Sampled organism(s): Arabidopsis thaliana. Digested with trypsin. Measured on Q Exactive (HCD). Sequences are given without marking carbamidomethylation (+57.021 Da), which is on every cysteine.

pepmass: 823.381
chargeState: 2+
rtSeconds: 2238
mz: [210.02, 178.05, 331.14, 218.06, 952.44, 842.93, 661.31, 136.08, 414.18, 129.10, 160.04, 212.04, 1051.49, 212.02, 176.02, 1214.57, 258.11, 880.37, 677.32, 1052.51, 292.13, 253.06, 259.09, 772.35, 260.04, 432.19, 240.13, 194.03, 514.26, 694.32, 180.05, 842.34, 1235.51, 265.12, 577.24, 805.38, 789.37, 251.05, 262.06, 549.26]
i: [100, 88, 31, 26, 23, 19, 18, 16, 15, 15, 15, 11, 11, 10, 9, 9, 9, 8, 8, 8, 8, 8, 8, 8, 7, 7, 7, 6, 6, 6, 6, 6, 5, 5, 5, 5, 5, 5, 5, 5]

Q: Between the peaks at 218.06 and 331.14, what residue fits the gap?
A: Observed 113.08, residue mass 113.08, matched to leucine or isoleucine (L/I).

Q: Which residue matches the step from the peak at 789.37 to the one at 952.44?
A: The residue mass of tyrosine (Y) is 163.06, which matches the gap of 163.07.

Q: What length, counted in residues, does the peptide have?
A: A total of 14 residues.

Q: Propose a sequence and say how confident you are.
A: CGLTYVYQKEGAQE, probability 0.99

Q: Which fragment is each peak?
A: 331.14 [b3]; 218.06 [b2]; 952.44 [y8]; 661.31 [y6]; 136.08 [immonium Y]; 414.18 [b4-H2O]; 1214.57 [y10]; 258.11 [y2-H2O]; 259.09 [y2-NH3]; 772.35 [y7-NH3]; 432.19 [b4]; 694.32 [b6]; 577.24 [b5-H2O]; 789.37 [y7]

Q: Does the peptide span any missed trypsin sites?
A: 1 skipped, after K9.

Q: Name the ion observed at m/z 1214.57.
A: m/z 1214.57 corresponds to y10, i.e. the last 10 residues (YVYQKEGAQE), charge 1+.

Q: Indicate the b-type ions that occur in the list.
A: b2, b3, b4 and b6.